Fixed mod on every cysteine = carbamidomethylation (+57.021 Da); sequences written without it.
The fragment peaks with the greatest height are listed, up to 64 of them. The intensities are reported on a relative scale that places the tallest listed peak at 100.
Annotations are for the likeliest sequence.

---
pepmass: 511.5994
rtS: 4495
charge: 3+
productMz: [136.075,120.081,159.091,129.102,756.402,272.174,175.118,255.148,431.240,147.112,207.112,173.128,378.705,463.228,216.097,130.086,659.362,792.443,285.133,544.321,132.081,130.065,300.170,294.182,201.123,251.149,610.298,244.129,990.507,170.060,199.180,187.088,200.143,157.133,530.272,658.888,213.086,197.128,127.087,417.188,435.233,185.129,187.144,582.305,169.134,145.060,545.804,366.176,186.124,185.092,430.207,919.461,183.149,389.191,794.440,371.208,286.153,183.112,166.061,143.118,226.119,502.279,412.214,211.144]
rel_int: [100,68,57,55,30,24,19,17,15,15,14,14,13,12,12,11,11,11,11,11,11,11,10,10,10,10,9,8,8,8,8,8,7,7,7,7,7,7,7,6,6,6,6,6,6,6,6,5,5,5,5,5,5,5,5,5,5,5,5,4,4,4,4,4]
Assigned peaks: 147.112 -> y1 | 294.182 -> y2 | 431.240 -> y3 | 544.321 -> y4 | 756.402 -> y6 | 378.705 -> y6++ | 919.461 -> y7 | 990.507 -> y8 | 145.060 -> b2 | 244.129 -> b3 | 430.207 -> b4 | 129.102 -> y1-H2O | 130.086 -> y1-NH3 | 226.119 -> b3-H2O | 157.133 -> internal LA-CO | 185.092 -> internal PD-CO | 185.129 -> internal LA | 213.086 -> internal PD | 251.149 -> internal IH | 272.174 -> internal WL-CO | 285.133 -> internal HF | 286.153 -> internal VW | 300.170 -> internal WL | 366.176 -> internal DIH | 371.208 -> internal WLA | 463.228 -> internal PDIH | 610.298 -> internal PDIHF | 120.081 -> Imm-F | 136.075 -> Imm-Y | 159.091 -> Imm-W
Peptide candidates:
1. SGVWLAYPDIHFK (prob. 0.99)
Mods: none | Formula: C75H105N17O18 | Theoretical neutral mass: 1531.7823 Da | Backbone bonds with an ion: 10 of 12 | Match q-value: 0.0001 | Organism: Mus musculus

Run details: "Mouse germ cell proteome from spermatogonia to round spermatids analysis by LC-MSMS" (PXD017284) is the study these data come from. This sample is of Mus musculus origin. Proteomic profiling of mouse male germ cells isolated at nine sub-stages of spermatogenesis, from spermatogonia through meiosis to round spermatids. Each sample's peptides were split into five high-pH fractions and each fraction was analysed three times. The sample: material: male germ cells; fraction: fraction 5. The digest was prepared with trypsin. The fragmentation method was HCD, and the measurements were made on Q Exactive HF.